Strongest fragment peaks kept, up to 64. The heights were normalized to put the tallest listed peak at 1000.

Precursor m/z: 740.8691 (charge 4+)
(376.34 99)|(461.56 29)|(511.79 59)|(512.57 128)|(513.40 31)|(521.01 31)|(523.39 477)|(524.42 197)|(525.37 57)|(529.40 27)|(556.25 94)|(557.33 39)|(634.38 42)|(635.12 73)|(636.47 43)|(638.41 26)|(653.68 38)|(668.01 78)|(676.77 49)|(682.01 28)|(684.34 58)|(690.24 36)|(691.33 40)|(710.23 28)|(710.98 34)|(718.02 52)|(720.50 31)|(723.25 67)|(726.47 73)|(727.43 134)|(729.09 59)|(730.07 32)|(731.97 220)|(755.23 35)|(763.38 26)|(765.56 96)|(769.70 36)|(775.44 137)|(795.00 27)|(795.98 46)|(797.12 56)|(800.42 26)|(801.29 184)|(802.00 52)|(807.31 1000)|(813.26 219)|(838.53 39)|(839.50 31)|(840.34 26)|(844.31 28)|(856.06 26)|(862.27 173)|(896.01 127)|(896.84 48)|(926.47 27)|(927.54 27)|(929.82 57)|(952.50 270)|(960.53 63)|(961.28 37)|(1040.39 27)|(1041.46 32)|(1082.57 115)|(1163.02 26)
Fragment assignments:
556.25 y4
684.34 y5 +Q
765.56 b12^2
896.01 b14^2 +FN
952.50 b15^2 +I
1082.57 b17^2 +ME
1041.46 b8-H2O
Peptide: [TMT6plex]-VVESGDQDHSFVFNIMEIQPFHR
Posterior probability: 99%
Elemental formula: C130[13C]4H199N34[15N]O39S
Backbone bonds with an ion: 6 of 22
Protein match: Semaphorin-7A (Sema7a, Q9QUR8)
Measured neutral mass: 2959.447 Da
Stretches of unproven order: V1-V12, F13-N14, M16-E17, P20-R23

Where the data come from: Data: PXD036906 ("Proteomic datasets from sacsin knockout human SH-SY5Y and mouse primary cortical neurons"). This sample is of Mus musculus origin. Digested with trypsin. The data were collected using CID fragmentation. Expect fragment mass errors of up to 0.5 m/z.